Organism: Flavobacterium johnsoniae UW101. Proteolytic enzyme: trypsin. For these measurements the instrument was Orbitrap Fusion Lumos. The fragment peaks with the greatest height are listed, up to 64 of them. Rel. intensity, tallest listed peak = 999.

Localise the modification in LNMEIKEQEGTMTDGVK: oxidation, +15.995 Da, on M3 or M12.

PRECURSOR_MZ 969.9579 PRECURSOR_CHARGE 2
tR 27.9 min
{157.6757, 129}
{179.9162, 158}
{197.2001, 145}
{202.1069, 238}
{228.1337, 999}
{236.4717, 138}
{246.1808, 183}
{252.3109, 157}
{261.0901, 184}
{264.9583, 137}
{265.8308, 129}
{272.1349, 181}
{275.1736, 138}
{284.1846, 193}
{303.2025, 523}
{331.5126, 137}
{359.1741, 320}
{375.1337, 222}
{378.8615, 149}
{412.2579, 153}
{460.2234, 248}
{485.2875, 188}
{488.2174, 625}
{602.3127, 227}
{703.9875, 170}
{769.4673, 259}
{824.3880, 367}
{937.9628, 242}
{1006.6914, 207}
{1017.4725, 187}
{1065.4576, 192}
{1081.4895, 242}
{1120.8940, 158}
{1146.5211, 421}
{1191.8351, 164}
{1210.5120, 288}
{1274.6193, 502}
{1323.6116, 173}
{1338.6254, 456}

The ion evidence from b4 at 488.2174, y8 at 824.3880 and y12 at 1338.6254 matches a modified M12 and not a modification on M3. The site is M12, that is, LNMEIKEQEGTM(ox)TDGVK.

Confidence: 0.99
Ion assignments: 228.1337 b2 | 246.1808 y2 | 261.0901 int ME | 303.2025 y3 | 359.1741 b3 | 375.1337 int NME | 460.2234 a4 | 488.2174 b4 | 602.3127 y6-CH4SO | 824.3880 y8 | 937.9628 prec-CH4SO++ | 1081.4895 y10 | 1146.5211 y11-CH4SO | 1210.5120 y11 | 1274.6193 y12-CH4SO | 1338.6254 y12